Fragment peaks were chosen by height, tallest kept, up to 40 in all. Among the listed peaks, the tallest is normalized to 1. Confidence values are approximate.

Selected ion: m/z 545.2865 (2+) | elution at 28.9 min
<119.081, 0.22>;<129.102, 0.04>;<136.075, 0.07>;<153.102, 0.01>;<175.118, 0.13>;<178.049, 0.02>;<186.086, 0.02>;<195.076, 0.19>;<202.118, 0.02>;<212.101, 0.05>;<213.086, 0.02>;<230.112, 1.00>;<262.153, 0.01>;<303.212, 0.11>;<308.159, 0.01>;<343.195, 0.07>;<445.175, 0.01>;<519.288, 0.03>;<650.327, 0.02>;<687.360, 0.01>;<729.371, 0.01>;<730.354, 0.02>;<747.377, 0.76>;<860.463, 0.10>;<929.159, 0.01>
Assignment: TQIPMSEKR
Confidence: very strong, 99%
Not ruled out: none
Modified residues: none
Elemental formula: C45H80N14O15S
Monoisotopic mass: 1088.5648 Da
Bonds covered: 6 of 8
Protein: Ras association domain-containing protein 6 (RASSF6, Q6ZTQ3)
Position in protein: 147-155
Organism: Homo sapiens
Matched peaks: 175.12 -> y1; 202.12 -> a2; 212.10 -> b2-H2O; 213.09 -> b2-NH3; 230.11 -> b2; 303.21 -> y2; 343.20 -> b3; 445.18 -> int(PMSE); 519.29 -> y4; 650.33 -> y5; 729.37 -> y6-H2O; 730.35 -> y6-NH3; 747.38 -> y6; 860.46 -> y7

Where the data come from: Sample organism: Homo sapiens. Cleaved with trypsin. Fragmentation: HCD.